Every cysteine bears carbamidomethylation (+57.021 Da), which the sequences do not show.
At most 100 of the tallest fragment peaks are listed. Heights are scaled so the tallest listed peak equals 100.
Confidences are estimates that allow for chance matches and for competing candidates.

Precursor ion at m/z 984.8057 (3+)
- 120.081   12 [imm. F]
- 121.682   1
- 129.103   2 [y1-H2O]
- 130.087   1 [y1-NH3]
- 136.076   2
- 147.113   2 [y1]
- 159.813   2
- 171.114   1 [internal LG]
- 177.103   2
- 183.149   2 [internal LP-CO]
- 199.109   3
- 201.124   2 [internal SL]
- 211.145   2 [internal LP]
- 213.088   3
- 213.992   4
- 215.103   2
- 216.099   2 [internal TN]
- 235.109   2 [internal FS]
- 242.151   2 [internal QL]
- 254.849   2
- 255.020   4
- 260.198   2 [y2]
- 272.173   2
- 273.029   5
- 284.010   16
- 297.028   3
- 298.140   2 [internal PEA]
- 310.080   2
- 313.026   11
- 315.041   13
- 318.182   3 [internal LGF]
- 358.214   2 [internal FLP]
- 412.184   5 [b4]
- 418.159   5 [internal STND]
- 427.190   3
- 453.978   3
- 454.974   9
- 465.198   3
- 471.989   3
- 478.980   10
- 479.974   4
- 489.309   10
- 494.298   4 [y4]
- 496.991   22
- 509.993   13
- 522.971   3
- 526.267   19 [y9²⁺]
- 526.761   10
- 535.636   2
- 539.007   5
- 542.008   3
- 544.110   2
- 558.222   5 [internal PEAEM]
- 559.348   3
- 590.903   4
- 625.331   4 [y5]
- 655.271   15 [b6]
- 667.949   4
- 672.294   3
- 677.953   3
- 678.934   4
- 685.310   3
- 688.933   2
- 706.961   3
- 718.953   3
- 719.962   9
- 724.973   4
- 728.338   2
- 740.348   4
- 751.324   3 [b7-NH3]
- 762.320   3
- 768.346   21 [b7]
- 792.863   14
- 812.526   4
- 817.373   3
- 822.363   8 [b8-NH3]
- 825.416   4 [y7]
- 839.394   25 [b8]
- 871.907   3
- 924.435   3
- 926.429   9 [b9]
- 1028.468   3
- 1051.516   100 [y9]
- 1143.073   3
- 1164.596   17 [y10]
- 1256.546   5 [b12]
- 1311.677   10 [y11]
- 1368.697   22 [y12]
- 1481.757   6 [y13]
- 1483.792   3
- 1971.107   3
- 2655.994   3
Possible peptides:
1. PADQNELASTNDSQLGFLPEAEMFSLK: 99%
Theoretical neutral mass: 2951.3859 Da
Error: +3.2 ppm
Matched intensity: 54%
Backbone bonds with an ion: 16 of 26
Precursor neutral mass: 2951.395 Da

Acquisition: The specimen is from Homo sapiens. Fragmentation was done with HCD.